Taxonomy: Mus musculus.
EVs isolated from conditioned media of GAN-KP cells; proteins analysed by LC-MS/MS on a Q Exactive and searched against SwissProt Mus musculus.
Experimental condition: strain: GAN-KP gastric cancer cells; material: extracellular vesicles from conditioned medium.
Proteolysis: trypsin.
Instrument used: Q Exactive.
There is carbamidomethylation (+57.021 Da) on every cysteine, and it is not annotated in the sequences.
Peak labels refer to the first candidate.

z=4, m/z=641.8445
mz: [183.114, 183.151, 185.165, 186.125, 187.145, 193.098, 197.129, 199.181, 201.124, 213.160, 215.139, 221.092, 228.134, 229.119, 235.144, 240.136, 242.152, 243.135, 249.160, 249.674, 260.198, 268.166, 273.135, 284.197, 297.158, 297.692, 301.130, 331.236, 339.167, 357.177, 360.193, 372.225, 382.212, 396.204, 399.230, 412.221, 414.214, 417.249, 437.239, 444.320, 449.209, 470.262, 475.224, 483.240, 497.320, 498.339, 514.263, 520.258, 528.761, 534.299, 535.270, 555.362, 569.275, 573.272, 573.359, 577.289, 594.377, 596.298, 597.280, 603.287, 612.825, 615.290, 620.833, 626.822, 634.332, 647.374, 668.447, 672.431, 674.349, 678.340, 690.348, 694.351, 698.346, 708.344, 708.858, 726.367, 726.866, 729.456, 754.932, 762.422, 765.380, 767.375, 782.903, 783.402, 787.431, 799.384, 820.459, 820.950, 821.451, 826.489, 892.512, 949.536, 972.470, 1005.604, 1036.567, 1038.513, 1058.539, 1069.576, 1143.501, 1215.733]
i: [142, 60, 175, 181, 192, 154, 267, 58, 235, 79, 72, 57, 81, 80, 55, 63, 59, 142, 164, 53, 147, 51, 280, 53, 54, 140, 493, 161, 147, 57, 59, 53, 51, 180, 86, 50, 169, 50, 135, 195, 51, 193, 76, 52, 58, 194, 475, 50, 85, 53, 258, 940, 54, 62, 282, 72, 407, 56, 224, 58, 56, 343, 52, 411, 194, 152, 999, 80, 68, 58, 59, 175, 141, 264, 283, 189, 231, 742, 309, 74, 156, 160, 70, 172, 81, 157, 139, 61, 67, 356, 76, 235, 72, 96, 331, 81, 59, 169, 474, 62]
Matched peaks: {"260.198": "y2", "273.135": "a2", "301.130": "b2", "331.236": "y3", "360.193": "PVY internal", "396.204": "b3-H2O", "412.221": "ISNP internal", "414.214": "b3", "444.320": "y4", "483.240": "b4-H2O", "528.761": "b9²⁺", "573.359": "y5", "577.289": "b10²⁺", "597.280": "b5-H2O", "615.290": "b5", "626.822": "b11²⁺", "672.431": "y6", "708.344": "b12²⁺", "729.456": "y7", "754.932": "y14²⁺", "799.384": "b7", "892.512": "y8", "949.536": "y9", "1036.567": "y10", "1038.513": "b9-H2O"}
Suggested sequence: HYISNPSKEPVYLSGYGVELAIK [near certain]
Mods: none | Elemental formula: C119H182N28O35 | Share of listed intensity explained: 33% | Bond coverage: 17 of 22 | Protein's organism: Mus musculus | Measured neutral mass: 2563.349 Da